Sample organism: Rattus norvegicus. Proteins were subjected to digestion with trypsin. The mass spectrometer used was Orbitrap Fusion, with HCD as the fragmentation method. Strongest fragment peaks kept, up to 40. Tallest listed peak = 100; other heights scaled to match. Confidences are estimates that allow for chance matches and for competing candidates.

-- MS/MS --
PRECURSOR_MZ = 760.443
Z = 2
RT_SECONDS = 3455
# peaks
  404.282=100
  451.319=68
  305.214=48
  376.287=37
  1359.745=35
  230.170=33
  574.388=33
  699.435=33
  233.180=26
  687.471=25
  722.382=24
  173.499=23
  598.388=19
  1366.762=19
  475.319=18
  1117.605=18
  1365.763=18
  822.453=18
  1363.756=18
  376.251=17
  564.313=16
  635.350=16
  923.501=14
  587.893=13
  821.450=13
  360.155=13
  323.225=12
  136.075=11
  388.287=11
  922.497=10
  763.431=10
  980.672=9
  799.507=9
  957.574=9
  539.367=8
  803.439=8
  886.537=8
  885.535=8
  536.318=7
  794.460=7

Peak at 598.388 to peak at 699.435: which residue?
Gap 101.047: threonine (T), residue mass 101.048.

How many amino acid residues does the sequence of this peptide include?
Residue count: 8.

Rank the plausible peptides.
[TMTpro]-VC[Carbamidomethyl]ASVTFK[TMTpro] (confident, 99%)

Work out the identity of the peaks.
305.214  intact tag
376.287  a1
404.282  b1
451.319  y1
536.318  a2
564.313  b2
598.388  y2
635.350  b3
699.435  y3
722.382  b4
803.439  b5-H2O
821.450  b5
885.535  y5
886.537  y5 13C
922.497  b6

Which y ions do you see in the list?
y1, y2, y3 and y5.

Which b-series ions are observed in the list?
b1, b2, b3, b4, b5 and b6.

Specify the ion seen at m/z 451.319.
At m/z 451.319: y1, corresponding to the last residue (K), charge 1+.